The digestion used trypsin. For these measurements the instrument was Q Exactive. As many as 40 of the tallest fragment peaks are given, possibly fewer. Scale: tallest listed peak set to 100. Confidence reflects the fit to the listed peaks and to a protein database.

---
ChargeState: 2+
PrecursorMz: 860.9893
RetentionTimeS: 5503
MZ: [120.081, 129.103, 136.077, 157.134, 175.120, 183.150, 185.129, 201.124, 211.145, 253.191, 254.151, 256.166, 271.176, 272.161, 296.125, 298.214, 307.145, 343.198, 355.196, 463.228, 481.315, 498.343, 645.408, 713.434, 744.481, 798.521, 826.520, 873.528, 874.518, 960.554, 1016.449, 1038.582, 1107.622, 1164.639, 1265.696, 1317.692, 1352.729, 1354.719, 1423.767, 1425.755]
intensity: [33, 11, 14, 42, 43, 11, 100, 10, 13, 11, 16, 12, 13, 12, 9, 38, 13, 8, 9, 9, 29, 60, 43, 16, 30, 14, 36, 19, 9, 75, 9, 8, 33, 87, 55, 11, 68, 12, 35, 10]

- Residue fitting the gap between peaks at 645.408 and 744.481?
  Taking the difference yields 99.073, in agreement with valine (V), residue mass 99.068.

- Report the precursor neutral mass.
  First m/z − 1.00728, then × 2: 1719.964 Da.

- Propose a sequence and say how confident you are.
  LAIASTGFSEVFPIIR (0.99)

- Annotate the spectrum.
  120.081 immonium F, 157.134 a2, 175.120 y1, 183.150 int PI-CO, 185.129 b2, 211.145 int PI, 254.151 int IAS-H2O, 256.166 int AIA, 271.176 y2-NH3, 272.161 int IAS, 298.214 b3, 343.198 int AIAS, 481.315 y4-NH3, 498.343 y4, 645.408 y5, 744.481 y6, 873.528 y7, 960.554 y8, 1107.622 y9, 1164.639 y10, 1265.696 y11, 1352.729 y12, 1423.767 y13

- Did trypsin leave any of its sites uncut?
  Zero missed sites.

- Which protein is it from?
  Anti-sigma factor antagonist (HMPREF9195_01704, A0AA87NPH5, Treponema medium), residues 87 to 102.

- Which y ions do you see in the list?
  y1, y4, y5, y6, y7, y8, y9, y10, y11, y12 and y13.